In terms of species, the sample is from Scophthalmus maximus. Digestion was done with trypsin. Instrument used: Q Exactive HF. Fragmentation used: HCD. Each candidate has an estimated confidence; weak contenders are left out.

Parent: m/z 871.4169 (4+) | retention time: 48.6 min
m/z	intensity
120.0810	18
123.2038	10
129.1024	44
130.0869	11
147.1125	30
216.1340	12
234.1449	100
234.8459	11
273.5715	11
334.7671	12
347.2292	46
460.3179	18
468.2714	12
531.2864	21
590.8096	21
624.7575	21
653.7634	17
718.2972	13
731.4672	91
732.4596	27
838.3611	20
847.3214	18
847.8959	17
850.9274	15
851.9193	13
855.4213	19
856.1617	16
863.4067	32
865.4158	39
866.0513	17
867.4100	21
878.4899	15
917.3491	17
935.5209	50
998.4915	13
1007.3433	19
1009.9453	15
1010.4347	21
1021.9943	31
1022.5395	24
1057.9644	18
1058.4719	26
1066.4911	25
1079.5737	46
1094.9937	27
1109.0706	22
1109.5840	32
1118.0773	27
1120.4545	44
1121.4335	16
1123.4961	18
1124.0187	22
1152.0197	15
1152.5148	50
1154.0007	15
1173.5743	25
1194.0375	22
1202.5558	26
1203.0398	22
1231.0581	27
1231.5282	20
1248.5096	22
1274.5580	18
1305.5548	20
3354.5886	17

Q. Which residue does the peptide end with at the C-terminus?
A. K (lysine).

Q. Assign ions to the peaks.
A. 234.1449 y2; 731.4672 y7; 935.5209 y9; 1079.5737 y11; 347.2292 y3; 1120.4545 b9; 129.1024 y1-H2O; 1109.5840 y23-NH3^2+; 147.1125 y1; 1118.0773 y23^2+; 1231.0581 b23^2+; 1094.9937 b19^2+; 1058.4719 b18-NH3^2+ isotope; 1202.5558 b22^2+; 1173.5743 y24-NH3^2+; 1066.4911 b18^2+; 1022.5395 y10; 1248.5096 b10; 1194.0375 b22-NH3^2+; 1109.0706 y23-H2O^2+; 624.7575 b10^2+; 531.2864 y11-H2O^2+; 590.8096 y12^2+; 838.3611 b14-H2O^2+; 855.4213 precursor-CH4SO^4+; 1007.3433 b8; 120.0810 immonium F; 1274.5580 b24^2+; 460.3179 y4; 847.3214 b7; 1123.4961 b20^2+; 1057.9644 b18-NH3^2+; 3354.5886 y32; 1152.0197 b21^2+; 878.4899 y8; 1009.9453 b17^2+; 718.2972 b12-NH3^2+; 216.1340 y2-H2O; 468.2714 y9^2+; 130.0869 y1-NH3

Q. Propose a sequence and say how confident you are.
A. KEAENC(+57.02)DC(+57.02)LQGFQLTHSLGGGTGSGM(+15.99)GTLLISK 0.99

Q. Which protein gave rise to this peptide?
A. Putative tectonic-2 (SMAX5B_016455, A0A2U9BV49), residues 122 to 154 (not unique: other genes encoding it, 5).

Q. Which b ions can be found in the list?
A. b7, b8, b9, b10, b17, b18, b19, b20, b21, b22, b23 and b24.

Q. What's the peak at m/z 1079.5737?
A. The annotation at m/z 1079.5737 is y11, which stands for the last 11 residues (GSGMGTLLISK), charge 1+.